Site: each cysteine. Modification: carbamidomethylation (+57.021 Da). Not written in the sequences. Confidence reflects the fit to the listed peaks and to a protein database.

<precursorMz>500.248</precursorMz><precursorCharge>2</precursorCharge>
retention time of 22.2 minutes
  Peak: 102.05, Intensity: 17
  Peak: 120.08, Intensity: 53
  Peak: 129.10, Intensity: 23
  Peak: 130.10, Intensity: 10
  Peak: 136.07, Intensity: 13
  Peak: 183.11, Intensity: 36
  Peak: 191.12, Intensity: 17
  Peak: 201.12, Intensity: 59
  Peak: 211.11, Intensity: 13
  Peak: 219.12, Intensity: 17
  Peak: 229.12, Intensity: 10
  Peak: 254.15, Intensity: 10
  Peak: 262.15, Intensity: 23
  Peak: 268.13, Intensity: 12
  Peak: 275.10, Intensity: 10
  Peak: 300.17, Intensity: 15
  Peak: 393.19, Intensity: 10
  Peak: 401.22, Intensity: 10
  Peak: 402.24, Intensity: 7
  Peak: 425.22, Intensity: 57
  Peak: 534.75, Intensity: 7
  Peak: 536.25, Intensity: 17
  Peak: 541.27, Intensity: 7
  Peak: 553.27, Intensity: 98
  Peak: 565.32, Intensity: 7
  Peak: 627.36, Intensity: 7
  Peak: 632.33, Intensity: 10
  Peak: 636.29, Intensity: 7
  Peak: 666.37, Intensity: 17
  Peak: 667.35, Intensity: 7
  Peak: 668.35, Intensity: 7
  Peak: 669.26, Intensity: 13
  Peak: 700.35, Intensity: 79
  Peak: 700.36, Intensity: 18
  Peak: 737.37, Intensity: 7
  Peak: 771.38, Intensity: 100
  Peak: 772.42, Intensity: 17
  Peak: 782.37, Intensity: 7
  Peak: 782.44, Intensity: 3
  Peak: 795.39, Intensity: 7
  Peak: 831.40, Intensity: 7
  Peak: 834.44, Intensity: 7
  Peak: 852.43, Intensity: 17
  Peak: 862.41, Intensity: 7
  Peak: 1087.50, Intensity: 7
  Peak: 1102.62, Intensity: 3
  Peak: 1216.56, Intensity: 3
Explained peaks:
a1	102.05
imm. F	120.08
imm. Y	136.07
a2	201.12
b2-H2O	211.11
b2	229.12
y2	262.15
y4-H2O++	268.13
y3	425.22
y4-NH3	536.25
y4	553.27
y5	700.35
y6	771.38
y7-H2O	852.43
Peptide call: EVAFQYSR (prob. 0.99)
Mods: none
Calculated mass: 998.4821 Da
Intensity explained: 62%
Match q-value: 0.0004
Protein match: Protein DMR6-LIKE OXYGENASE 2-like (LOC101507933, A0A1S2YDM7)
Protein's organism: Cicer arietinum
Order not fixed by the main ion series: E1-V2, S7-R8

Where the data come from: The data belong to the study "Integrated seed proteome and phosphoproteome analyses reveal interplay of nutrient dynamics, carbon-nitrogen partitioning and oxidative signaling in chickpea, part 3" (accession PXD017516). The sample was taken from Cicer arietinum. Phenol extraction with methanolic ammonium acetate precipitation, TFE-based in-solution trypsin digestion, TiO2 phosphopeptide enrichment; LC-MS/MS on TripleTOF 6600. Experimental condition: material: seed; extract: TiO2 phosphopeptide enrichment. Protease: trypsin. The experiment used TripleTOF 6600 as its mass spectrometer.